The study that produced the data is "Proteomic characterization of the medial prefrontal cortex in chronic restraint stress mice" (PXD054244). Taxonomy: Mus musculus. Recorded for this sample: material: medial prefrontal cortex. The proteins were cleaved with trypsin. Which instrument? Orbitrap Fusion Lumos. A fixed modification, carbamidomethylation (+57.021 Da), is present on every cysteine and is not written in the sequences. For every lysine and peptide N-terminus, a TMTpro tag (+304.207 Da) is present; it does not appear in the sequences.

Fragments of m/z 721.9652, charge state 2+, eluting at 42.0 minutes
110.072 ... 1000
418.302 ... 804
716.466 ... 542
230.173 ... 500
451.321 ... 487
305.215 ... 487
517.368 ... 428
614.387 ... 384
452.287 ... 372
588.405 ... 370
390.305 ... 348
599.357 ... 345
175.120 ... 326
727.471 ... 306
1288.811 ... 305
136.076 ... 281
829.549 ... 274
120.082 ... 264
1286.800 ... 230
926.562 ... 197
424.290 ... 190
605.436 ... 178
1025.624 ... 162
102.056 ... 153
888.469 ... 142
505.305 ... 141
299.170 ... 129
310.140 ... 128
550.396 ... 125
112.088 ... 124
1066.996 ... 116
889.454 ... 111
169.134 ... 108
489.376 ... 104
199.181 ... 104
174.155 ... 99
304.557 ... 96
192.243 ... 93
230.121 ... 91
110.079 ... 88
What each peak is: 136.076 is immonium Y, 299.170 is VAQ internal, 305.215 is intact tag, 390.305 is a1, 418.302 is b1, 451.321 is y1, 489.376 is a2, 517.368 is b2, 588.405 is b3, 614.387 is y2, 716.466 is b4, 727.471 is y3, 829.549 is b5, 926.562 is y5, 1025.624 is y6
Peptide call: LVAQLYK, confident, 99%
PTMs: only the fixed ones; Elemental formula: C56[13C]14H117N11[15N]4O16; Calculated mass: 1441.9154 Da; Share of listed intensity explained: 49%; Source protein: Citrate synthase, mitochondrial (Cs, Q9CZU6); Residues: 376-382; Species: Mus musculus; Measured neutral mass: 1441.916 Da